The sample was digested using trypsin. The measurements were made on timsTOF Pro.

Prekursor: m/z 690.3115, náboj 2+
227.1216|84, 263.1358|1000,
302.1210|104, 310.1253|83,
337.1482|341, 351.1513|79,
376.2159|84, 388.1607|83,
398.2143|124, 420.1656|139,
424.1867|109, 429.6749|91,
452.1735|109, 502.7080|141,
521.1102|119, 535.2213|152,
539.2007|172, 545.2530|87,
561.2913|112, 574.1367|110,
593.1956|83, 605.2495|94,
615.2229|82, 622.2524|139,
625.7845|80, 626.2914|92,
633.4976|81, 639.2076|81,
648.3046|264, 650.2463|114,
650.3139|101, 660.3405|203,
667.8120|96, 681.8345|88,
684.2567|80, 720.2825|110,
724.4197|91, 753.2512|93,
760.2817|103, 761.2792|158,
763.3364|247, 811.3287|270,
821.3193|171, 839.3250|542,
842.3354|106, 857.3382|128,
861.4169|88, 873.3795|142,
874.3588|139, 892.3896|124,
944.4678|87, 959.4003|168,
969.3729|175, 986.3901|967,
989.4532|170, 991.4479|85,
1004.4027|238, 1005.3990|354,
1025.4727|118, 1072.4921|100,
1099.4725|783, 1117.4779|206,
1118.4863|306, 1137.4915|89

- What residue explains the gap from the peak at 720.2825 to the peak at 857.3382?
  The peaks are 137.0557 apart, matching histidine (H) with residue mass 137.0589.

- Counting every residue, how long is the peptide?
  Length: 11 residues.

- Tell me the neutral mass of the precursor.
  It comes to 1378.608 Da, via (m/z − 1.00728) × 2.

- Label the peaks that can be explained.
  263.1358 = y(2)+ | 337.1482 = b(3)-H2O+ | 376.2159 = y(3)+ | 388.1607 = int. SYH | 398.2143 = int. HFL | 420.1656 = b(7)-H2O++ | 452.1735 = b(4)-H2O+ | 502.7080 = b(8)++ | 535.2213 = int. SYHF | 539.2007 = b(5)-H2O+ | 625.7845 = y(10)++ | 626.2914 = y(10)++ iso1 | 660.3405 = y(5)+ | 720.2825 = b(6)+ | 839.3250 = b(7)-H2O+ | 857.3382 = b(7)+ | 986.3901 = b(8)-H2O+ | 1004.4027 = b(8)+ | 1025.4727 = y(8)+ | 1099.4725 = b(9)-H2O+ | 1117.4779 = b(9)+

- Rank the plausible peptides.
  EPQDSYHFLPF [99%]

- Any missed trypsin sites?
  Zero missed sites.